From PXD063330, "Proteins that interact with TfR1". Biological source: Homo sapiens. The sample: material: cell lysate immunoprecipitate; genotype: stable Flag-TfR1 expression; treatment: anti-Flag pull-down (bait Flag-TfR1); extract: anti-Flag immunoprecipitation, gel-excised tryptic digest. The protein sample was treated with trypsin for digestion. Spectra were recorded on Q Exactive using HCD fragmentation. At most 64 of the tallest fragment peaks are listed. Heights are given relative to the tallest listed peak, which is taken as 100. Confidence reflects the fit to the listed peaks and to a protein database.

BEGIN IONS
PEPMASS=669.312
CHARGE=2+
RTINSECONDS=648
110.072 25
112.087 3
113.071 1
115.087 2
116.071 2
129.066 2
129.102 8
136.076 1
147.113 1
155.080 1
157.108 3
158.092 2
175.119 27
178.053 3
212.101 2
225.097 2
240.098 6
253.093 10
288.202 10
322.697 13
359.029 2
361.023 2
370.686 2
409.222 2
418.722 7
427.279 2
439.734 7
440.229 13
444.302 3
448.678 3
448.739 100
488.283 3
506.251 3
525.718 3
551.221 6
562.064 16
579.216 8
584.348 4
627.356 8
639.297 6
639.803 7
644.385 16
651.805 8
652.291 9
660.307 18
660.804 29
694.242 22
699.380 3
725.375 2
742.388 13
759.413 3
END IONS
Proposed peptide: (-17.03)-QQSDHDAERLR [0.99]
Matched intensity: 78%
Neutral mass: 1336.609 Da
Order not shown by the fragments: Q1-Q2, A7-E8
Assignments: 110.07 imm H | 112.09 imm R-NH3 | 157.11 y1-H2O | 158.09 y1-NH3 | 175.12 y1 | 212.10 a2 | 225.10 int DH-CO | 240.10 b2 | 253.09 int DH | 288.20 y2 | 322.70 y5^2+ | 427.28 y3-NH3 | 439.73 y7-H2O^2+ | 440.23 y7-NH3^2+ | 444.30 y3 | 448.74 y7^2+ | 506.25 y8^2+ | 525.72 b9^2+ | 551.22 a5 | 579.22 b5 | 627.36 y5-NH3 | 644.39 y5 | 660.31 parent-H2O^2+ | 660.80 parent-NH3^2+ | 694.24 b6 | 742.39 y6-NH3 | 759.41 y6